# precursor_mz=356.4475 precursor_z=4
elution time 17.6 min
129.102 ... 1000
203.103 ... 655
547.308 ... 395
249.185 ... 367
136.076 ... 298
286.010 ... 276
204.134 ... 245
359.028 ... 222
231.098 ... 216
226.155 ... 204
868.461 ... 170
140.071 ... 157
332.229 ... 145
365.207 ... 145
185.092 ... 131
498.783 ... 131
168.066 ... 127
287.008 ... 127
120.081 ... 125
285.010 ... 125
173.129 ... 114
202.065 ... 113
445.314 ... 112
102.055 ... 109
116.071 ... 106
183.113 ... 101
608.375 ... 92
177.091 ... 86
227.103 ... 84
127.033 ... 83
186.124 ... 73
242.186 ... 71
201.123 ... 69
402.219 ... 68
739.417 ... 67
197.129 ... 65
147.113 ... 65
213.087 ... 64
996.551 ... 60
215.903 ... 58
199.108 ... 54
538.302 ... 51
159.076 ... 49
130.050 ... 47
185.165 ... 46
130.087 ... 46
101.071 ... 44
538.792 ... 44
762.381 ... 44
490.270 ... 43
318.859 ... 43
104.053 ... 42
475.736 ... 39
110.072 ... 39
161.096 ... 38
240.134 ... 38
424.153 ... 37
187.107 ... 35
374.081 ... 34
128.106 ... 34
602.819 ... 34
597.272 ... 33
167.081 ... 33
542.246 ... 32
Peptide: VTEPKEMYLKGK
Confidence: very strong
Elemental formula: C64H107N15O19S | Monoisotopic mass: 1421.7588 Da | Precursor error: +1.4 ppm | Share of listed intensity explained: 48% | Backbone bonds with an ion: 10 of 11 | Measured neutral mass: 1421.761 Da | Stretches of unproven order: V1-T2
Annotation:
129.102 ... 1000 y1-H2O
203.103 ... 655 unassigned
547.308 ... 395 y9++
249.185 ... 367 unassigned
136.076 ... 298 Y immonium
286.010 ... 276 unassigned
204.134 ... 245 y2
359.028 ... 222 unassigned
231.098 ... 216 unassigned
226.155 ... 204 unassigned
868.461 ... 170 y7
140.071 ... 157 unassigned
332.229 ... 145 y3
365.207 ... 145 y9+++
185.092 ... 131 unassigned
498.783 ... 131 y8++
168.066 ... 127 unassigned
287.008 ... 127 unassigned
120.081 ... 125 unassigned
285.010 ... 125 unassigned
173.129 ... 114 a2
202.065 ... 113 unassigned
445.314 ... 112 y4
102.055 ... 109 E immonium
116.071 ... 106 unassigned
183.113 ... 101 b2-H2O
608.375 ... 92 y5
177.091 ... 86 unassigned
227.103 ... 84 unassigned
127.033 ... 83 unassigned
186.124 ... 73 y2-H2O
242.186 ... 71 unassigned
201.123 ... 69 b2
402.219 ... 68 unassigned
739.417 ... 67 y6
197.129 ... 65 unassigned
147.113 ... 65 y1
213.087 ... 64 unassigned
996.551 ... 60 y8
215.903 ... 58 unassigned
199.108 ... 54 unassigned
538.302 ... 51 y9-H2O++
159.076 ... 49 unassigned
130.050 ... 47 unassigned
185.165 ... 46 unassigned
130.087 ... 46 y1-NH3
101.071 ... 44 unassigned
538.792 ... 44 y9-NH3++
762.381 ... 44 int PKEMYL
490.270 ... 43 y8-NH3++
318.859 ... 43 unassigned
104.053 ... 42 M immonium
475.736 ... 39 unassigned
110.072 ... 39 unassigned
161.096 ... 38 unassigned
240.134 ... 38 unassigned
424.153 ... 37 int EMY
187.107 ... 35 y2-NH3
374.081 ... 34 unassigned
128.106 ... 34 unassigned
602.819 ... 34 y10-H2O++
597.272 ... 33 unassigned
167.081 ... 33 unassigned
542.246 ... 32 unassigned

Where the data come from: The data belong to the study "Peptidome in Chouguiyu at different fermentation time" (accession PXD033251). Sample species: Siniperca chuatsi. Protease: none. The peptide ions were fragmented by HCD; the mass spectrometer was Q Exactive HF.